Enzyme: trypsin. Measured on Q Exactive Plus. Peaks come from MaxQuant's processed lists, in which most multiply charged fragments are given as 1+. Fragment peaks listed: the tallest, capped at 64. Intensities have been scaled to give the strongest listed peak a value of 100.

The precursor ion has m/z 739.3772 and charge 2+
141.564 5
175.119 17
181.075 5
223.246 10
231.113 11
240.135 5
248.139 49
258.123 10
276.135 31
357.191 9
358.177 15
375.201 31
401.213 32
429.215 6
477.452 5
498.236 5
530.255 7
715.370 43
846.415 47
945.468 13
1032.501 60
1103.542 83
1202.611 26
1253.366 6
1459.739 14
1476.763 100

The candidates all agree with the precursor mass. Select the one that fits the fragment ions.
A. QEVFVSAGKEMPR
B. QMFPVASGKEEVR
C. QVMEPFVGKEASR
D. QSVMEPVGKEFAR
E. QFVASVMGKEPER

Candidate E, QFVASVMGKEPER.

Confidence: 99%
Assigned peaks:
- 175.119: y1
- 248.139: a2
- 258.123: b2-H2O
- 276.135: b2
- 357.191: b3-H2O
- 358.177: b3-NH3
- 375.201: b3
- 401.213: y3
- 429.215: b4-NH3
- 530.255: y4
- 715.370: y6
- 846.415: y7
- 945.468: y8
- 1032.501: y9
- 1103.542: y10
- 1202.611: y11